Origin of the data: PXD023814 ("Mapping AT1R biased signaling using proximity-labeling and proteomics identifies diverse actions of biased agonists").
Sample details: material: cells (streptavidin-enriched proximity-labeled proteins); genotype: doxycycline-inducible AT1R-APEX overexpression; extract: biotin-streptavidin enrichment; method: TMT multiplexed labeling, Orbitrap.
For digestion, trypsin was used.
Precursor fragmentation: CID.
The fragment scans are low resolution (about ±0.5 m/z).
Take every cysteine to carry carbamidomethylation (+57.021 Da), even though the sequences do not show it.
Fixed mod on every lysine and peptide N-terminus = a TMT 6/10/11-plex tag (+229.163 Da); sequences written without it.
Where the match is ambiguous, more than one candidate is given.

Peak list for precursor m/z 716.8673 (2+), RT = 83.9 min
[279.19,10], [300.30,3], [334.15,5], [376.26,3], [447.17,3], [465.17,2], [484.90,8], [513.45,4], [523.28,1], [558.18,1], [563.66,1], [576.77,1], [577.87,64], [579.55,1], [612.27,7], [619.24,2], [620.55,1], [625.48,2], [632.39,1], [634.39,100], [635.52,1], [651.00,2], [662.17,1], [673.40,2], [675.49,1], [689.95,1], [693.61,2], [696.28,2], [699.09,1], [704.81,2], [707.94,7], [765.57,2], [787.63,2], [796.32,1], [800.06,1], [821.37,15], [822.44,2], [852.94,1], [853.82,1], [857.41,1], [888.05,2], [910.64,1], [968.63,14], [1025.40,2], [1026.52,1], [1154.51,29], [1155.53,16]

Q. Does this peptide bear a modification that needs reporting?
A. Nope.

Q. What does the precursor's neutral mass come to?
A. Neutral mass = 2 × (m/z − 1.00728) = 1431.720 Da.

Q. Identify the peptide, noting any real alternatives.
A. YAEDIFGELF [almost certain, 99%]

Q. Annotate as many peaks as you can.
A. 279.19: y2, 612.27: y5, 707.94: p-H2O(2+), 821.37: b5, 968.63: b6, 1025.40: b7, 1026.52: b7 13C, 1154.51: b8, 1155.53: b8 13C